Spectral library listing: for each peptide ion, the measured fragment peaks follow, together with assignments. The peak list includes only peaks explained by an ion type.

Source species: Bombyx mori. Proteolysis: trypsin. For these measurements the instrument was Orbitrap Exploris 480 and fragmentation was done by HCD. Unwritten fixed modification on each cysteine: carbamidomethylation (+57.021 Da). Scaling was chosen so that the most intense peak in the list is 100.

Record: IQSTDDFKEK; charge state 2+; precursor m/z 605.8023
mz 129.103; h 44; assignment y1-H2O
mz 130.087; h 13; assignment y1-NH3
mz 147.113; h 24; assignment y1
mz 214.155; h 6; assignment a2
mz 225.124; h 21; assignment b2-NH3
mz 242.151; h 38; assignment b2
mz 258.144; h 9; assignment y2-H2O
mz 276.159; h 9; assignment y2
mz 404.252; h 12; assignment y3
mz 419.141; h 7; assignment internal-STDD
mz 540.256; h 22; assignment y9-H2O^2
mz 540.750; h 29; assignment y9-NH3^2
mz 551.320; h 19; assignment y4
mz 666.348; h 12; assignment y5
mz 781.376; h 11; assignment y6
mz 882.423; h 18; assignment y7
mz 951.442; h 9; assignment y8-H2O
mz 969.455; h 100; assignment y8
mz 1080.488; h 17; assignment y9-NH3
mz 1097.518; h 10; assignment y9
How sure: secure

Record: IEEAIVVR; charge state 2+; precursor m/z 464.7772
mz 102.055; h 14; assignment Imm-E
mz 158.093; h 6; assignment y1-NH3
mz 175.120; h 40; assignment y1
mz 215.140; h 59; assignment a2
mz 243.135; h 33; assignment b2
mz 257.162; h 7; assignment y2-NH3
mz 274.188; h 10; assignment y2
mz 314.172; h 7; assignment internal-EAI
mz 330.131; h 5; assignment internal-EEA
mz 373.257; h 20; assignment y3
mz 486.342; h 18; assignment y4
mz 557.379; h 38; assignment y5
mz 668.415; h 7; assignment y6-H2O
mz 686.422; h 100; assignment y6
mz 797.460; h 9; assignment y7-H2O
mz 815.464; h 69; assignment y7
How sure: secure

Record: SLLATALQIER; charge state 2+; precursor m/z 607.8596
mz 157.134; h 9; assignment internal-LA-CO
mz 173.092; h 5; assignment internal-AT
mz 173.129; h 100; assignment a2
mz 175.119; h 23; assignment y1
mz 185.129; h 11; assignment internal-LA
mz 201.124; h 82; assignment b2
mz 242.150; h 4; assignment internal-LQ
mz 304.163; h 6; assignment y2
mz 314.208; h 25; assignment b3
mz 385.247; h 5; assignment b4
mz 417.247; h 8; assignment y3
mz 442.253; h 6; assignment y8-H2O^2
mz 498.797; h 4; assignment y9-H2O^2
mz 545.306; h 18; assignment y4
mz 658.390; h 34; assignment y5
mz 729.428; h 41; assignment y6
mz 830.475; h 81; assignment y7
mz 883.501; h 12; assignment y8-H2O
mz 901.513; h 91; assignment y8
mz 996.588; h 6; assignment y9-H2O
mz 1014.596; h 45; assignment y9
How sure: secure

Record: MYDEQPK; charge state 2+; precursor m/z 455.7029
mz 101.071; h 12; assignment Imm-Q
mz 101.108; h 8; assignment Imm-K
mz 102.055; h 8; assignment Imm-E
mz 104.053; h 63; assignment Imm-M
mz 129.103; h 100; assignment y1-H2O
mz 130.087; h 27; assignment y1-NH3
mz 136.076; h 45; assignment Imm-Y
mz 147.113; h 37; assignment y1
mz 226.155; h 9; assignment y2-H2O
mz 244.166; h 48; assignment y2
mz 267.117; h 40; assignment a2
mz 355.194; h 6; assignment y3-NH3
mz 408.142; h 6; assignment internal-YDE
mz 501.268; h 12; assignment y4
mz 616.296; h 29; assignment y5
mz 779.360; h 31; assignment y6
How sure: secure